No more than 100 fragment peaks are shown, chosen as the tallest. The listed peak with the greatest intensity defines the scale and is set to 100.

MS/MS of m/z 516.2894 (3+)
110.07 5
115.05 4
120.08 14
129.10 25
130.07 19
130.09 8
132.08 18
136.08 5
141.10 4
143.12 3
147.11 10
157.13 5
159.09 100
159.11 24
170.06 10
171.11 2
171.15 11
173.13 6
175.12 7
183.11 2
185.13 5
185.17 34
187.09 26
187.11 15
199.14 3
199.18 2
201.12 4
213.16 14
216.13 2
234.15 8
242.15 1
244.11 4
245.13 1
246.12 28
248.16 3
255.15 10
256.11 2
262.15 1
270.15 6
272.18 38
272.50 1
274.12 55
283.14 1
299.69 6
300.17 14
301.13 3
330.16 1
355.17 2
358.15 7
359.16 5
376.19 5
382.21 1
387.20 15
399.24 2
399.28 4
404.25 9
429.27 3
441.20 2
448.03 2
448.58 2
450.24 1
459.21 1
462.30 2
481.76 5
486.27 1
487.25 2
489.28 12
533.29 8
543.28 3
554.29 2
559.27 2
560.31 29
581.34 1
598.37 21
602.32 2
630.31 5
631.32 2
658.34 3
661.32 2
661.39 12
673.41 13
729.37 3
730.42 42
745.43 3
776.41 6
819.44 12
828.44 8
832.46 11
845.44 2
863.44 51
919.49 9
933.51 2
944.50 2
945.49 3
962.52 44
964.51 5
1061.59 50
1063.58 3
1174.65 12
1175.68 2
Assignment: VSWIVVSDKEGLSK (99%)
Error: +3.9 ppm | Bond coverage: 11 of 13 | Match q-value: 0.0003 | Measured neutral mass: 1545.846 Da | Order taken from the database: V1-S2, G11-L12
Assignments:
- 129.10: y1-18
- 130.09: y1-17
- 147.11: y1
- 159.09: imm(W)
- 159.11: a2
- 187.11: b2
- 216.13: y2-18
- 234.15: y2
- 355.17: b3-18
- 387.20: int. SWI
- 399.24: int. WIV
- 404.25: y4
- 481.76: y9^2+
- 486.27: b4
- 533.29: y5
- 661.39: y6
- 776.41: y7
- 845.44: y8-18
- 863.44: y8
- 944.50: y9-18
- 945.49: y9-17
- 962.52: y9
- 1061.59: y10
- 1174.65: y11
Likely interfering peptide: GGWGLAINSR (2+), giving b2 115.05, y1 175.12, b3 301.13, y3 376.19, y4 489.28, y5 560.31, y7 730.42

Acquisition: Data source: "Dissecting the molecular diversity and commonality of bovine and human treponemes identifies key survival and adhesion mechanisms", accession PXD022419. The sample: organism: Treponema pedis; material: cell pellet. The peptides result from digestion with trypsin. Analysis was carried out on Q Exactive.